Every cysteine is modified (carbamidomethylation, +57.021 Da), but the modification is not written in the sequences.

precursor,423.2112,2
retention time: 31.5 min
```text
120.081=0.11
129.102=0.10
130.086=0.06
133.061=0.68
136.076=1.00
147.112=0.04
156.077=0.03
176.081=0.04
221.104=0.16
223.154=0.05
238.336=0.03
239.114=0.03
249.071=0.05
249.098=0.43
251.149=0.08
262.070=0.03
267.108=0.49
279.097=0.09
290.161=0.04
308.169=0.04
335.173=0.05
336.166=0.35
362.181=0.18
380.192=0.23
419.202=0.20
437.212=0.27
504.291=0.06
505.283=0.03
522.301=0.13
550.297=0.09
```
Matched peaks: 133.061 [y1+] | 267.108 [b2+] | 380.192 [b3+] | 437.212 [b4+] | 550.297 [b5+] | 279.097 [y2-NH3+] | 249.098 [b2-H2O+] | 362.181 [b3-H2O+] | 419.202 [b4-H2O+] | 239.114 [a2+] | 522.301 [a5+] | 223.154 [int HL-CO] | 251.149 [int HL] | 308.169 [int HLG] | 136.076 [immonium Y]
Assignment: EHLGIYN (very high, 98%)
Molecular formula: C38H56N10O12
Error: -0.1 ppm
Bond coverage: 5 of 6
Organism: Proteus mirabilis
Stretches of unproven order: E1-H2

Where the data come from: Species in the dataset: Candida albicans and Proteus mirabilis HI4320. Sample conditions: strain: HI4320; medium: KBM cell culture medium; treatment: none (unconditioned medium); time: 5 h. The sample was digested using trypsin. Acquisition instrument: Q Exactive HF.